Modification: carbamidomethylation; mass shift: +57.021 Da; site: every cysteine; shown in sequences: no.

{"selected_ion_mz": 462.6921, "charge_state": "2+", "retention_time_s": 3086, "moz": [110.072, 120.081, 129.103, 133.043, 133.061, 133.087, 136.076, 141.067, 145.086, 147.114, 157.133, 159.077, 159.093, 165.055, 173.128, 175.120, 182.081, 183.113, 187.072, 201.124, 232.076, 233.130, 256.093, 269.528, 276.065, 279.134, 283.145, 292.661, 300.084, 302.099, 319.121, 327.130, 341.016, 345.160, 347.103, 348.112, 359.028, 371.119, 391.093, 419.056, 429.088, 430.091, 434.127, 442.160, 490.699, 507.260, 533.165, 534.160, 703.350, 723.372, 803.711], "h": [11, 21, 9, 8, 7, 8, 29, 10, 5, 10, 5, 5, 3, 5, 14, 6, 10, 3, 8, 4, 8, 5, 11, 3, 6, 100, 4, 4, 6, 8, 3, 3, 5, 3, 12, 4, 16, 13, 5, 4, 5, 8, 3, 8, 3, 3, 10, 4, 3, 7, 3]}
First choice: ADDCALPY
Confidence in the match: near certain, 98%
Alternative assignments: nothing close
Mods: only the fixed ones; Molecular formula: C39H57N9O15S; Monoisotopic mass: 923.3695 Da; Precursor error: +0.2 ppm; Bond coverage: 5 of 7; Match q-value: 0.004; From protein: Tubulointerstitial nephritis antigen-like (TINAGL1, Q9GZM7); Position in protein: 59-66; Organism: Homo sapiens; Cleavage: one end was not made by the enzyme; Stretches of unproven order: A1-D2, C4-A5
Annotation:
* 182.08 = y1
* 279.13 = y2
* 187.07 = b2
* 302.10 = b3
* 533.17 = b5
* 159.08 = a2
* 345.16 = CAL internal
* 347.10 = DCA internal
* 391.09 = DDC internal
* 133.04 = Imm-C(cam)
* 136.08 = Imm-Y

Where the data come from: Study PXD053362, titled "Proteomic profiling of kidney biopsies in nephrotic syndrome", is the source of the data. The biological material was derived from Homo sapiens. Sample details: material: laser-microdissected kidney biopsy tissue (FFPE); clinical group: idiopathic nephrotic syndrome. The sample was digested using trypsin. Instrument: Orbitrap Exploris 480; fragmentation: HCD.